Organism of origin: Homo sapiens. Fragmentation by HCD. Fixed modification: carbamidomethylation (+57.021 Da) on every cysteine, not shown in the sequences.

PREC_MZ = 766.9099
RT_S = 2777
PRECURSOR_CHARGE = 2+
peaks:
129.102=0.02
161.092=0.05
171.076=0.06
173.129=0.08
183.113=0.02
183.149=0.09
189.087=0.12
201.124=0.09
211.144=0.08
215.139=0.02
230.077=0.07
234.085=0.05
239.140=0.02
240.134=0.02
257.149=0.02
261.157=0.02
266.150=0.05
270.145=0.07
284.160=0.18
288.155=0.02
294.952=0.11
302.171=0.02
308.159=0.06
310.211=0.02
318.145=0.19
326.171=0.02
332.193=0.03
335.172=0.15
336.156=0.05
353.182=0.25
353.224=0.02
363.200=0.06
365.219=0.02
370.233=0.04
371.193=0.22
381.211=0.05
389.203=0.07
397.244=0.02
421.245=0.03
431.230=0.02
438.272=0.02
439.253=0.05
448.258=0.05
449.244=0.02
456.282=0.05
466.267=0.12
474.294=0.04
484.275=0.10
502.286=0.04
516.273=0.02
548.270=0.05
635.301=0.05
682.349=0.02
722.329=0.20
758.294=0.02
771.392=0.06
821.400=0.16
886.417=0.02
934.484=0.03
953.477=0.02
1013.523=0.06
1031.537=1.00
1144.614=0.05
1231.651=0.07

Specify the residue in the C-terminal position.
Lysine (K).

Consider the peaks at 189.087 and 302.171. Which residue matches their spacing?
A difference of 113.084 is observed; it matches leucine or isoleucine (L/I), residue mass 113.084.

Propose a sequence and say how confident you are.
1. TSLSLPIVSSSEANK, probability 0.99

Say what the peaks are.
- 261.157: y2+ +NK
- 332.193: y3+ +A
- 548.270: y5+ +SE
- 635.301: y6+ +S
- 722.329: y7+ +S
- 821.400: y8+ +V
- 934.484: y9+ +I
- 1031.537: y10+ +P
- 516.273: y10++
- 1144.614: y11+ +L
- 1231.651: y12+ +S
- 189.087: b2+ +TS
- 302.171: b3+ +L
- 389.203: b4+ +S
- 502.286: b5+ +L
- 129.102: y1-H2O+
- 1013.523: y10-H2O+
- 171.076: b2-H2O+
- 284.160: b3-H2O+
- 371.193: b4-H2O+
- 484.275: b5-H2O+
- 161.092: a2+
- 474.294: a5+
- 173.129: internal-SL-CO
- 183.113: internal-SL-H2O
- 183.149: internal-LP-CO
- 201.124: internal-SL
- 211.144: internal-LP
- 270.145: internal-SLS-H2O
- 288.155: internal-SLS
- 310.211: internal-PIV
- 397.244: internal-PIVS

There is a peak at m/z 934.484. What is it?
m/z 934.484 = y9+; the last 9 residues (IVSSSEANK), charge 1+.

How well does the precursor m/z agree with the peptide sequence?
The calculated m/z equals 766.9120; accordingly, the error equals -2.7 ppm.